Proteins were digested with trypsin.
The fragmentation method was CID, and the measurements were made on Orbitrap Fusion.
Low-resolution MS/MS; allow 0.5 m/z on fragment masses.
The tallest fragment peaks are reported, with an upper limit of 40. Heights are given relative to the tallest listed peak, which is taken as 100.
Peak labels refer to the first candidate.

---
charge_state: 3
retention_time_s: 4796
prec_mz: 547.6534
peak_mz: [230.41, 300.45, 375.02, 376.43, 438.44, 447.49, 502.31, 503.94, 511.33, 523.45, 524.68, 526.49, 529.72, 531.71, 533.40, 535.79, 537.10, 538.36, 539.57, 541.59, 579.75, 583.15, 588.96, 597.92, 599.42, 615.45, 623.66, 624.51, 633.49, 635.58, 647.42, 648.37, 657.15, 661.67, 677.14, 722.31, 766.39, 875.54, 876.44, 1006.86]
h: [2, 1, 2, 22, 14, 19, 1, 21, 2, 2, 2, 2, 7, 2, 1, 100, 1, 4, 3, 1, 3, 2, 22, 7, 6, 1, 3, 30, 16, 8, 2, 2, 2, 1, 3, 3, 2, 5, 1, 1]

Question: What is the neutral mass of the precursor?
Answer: Taking the proton mass 1.00728 off the m/z and then multiplying by 3 gives 1639.938 Da.

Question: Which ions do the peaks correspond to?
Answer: y1 at 376.43 | y2 at 447.49 | y4 at 635.58 | b6 at 875.54 | b6 2+ at 438.44 | b7 2+ at 503.94 | b10 2+ at 633.49 | y5-H2O 2+ at 375.02 | b8-H2O 2+ at 538.36 | b10-H2O 2+ at 624.51 | b6 13C at 876.44

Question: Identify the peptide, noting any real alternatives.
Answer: {"[TMT6plex]-AFSIGK[Acetyl]MSTAK[TMT6plex]": "confident, 99%"}

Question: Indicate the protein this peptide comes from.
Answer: U2 snRNP-associated SURP motif-containing protein (U2SURP, O15042), residues 83 to 93.